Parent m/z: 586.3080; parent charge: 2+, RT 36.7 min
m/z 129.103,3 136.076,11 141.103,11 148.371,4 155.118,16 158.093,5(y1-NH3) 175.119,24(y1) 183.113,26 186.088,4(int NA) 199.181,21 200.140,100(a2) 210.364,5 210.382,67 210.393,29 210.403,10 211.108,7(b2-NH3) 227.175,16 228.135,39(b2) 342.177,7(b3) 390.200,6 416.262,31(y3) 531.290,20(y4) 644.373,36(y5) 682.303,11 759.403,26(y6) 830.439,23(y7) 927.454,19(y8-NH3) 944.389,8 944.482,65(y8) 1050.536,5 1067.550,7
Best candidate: NLNADLDQLR
Estimated probability: 50%
Next best: NLNADLDQIR, probability 50%

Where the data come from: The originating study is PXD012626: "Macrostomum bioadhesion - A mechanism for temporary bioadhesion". Sample species: Macrostomum lignano. Recorded for this sample: strain: DV1; material: tail tissue; extract: deglycosylated. The protein sample was treated with trypsin for digestion. Acquisition: HCD on Q Exactive.